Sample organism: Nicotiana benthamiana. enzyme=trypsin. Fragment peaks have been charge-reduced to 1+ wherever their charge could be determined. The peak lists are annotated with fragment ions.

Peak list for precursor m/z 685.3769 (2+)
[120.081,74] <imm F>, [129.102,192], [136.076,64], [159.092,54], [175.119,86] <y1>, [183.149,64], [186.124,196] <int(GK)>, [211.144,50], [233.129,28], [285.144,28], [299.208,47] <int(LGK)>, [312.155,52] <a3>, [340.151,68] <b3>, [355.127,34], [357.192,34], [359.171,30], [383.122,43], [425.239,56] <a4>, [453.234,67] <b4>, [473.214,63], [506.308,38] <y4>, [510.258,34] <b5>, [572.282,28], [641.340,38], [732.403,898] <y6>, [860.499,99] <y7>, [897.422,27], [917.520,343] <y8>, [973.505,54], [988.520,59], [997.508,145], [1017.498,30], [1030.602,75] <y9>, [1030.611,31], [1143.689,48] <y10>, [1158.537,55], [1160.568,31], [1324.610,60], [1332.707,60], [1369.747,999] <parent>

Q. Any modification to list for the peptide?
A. Yes. Mods: cyclisation to pyroglutamate on the N-terminus.

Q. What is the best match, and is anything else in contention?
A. (pyro)-QDILGKPELFAR
Estimated confidence: very strong, 99%

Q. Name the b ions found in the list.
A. b3, b4 and b5.